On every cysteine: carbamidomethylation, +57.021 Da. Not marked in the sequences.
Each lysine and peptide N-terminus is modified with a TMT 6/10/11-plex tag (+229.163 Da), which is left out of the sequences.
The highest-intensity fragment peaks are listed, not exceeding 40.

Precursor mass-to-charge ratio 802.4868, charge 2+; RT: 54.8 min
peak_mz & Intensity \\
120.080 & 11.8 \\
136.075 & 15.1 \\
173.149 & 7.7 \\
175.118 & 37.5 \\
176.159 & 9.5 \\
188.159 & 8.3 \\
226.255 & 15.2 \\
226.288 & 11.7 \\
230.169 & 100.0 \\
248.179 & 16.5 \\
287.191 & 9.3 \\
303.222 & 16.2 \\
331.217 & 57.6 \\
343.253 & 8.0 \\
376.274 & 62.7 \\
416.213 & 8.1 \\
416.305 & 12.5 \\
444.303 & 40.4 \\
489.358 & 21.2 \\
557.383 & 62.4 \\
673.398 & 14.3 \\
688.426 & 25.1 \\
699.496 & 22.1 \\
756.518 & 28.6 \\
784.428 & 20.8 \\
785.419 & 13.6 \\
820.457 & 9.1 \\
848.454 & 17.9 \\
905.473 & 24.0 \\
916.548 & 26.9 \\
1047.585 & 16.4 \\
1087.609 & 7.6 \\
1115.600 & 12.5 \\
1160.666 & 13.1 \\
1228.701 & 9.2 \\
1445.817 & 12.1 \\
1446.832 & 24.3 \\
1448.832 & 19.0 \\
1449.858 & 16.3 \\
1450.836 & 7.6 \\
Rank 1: TILMCGPLIK 0.99
Formula: C67[13C]8H132N14[15N]2O17S2
Calculated monoisotopic mass: 1602.9607 Da
Explained intensity: 66%
Bonds covered: 8 of 9
Protein: Proline-, glutamic acid- and leucine-rich protein 1 (PELP1, Q8IZL8)
Residues: 532-541
Marked peaks: {"230.169": "cleaved tag", "376.274": "y1", "557.383": "b3", "331.217": "b1", "444.303": "b2", "756.518": "y5", "916.548": "y6", "688.426": "b4", "905.473": "b6", "699.496": "y4", "489.358": "y2", "848.454": "b5", "1047.585": "y7", "303.222": "a1", "1160.666": "y8", "1115.600": "b8", "416.305": "a2", "1228.701": "b9", "820.457": "a5"}

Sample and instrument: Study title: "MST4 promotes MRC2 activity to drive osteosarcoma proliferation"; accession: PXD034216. The sample derives from Homo sapiens. Recorded for this sample: strain: SaOS-2; material: osteosarcoma cells; tmt mix: MST4 overexpression and empty vector control, three replicates each. Proteolytic enzyme: trypsin. Run on Orbitrap Fusion, fragmented with HCD.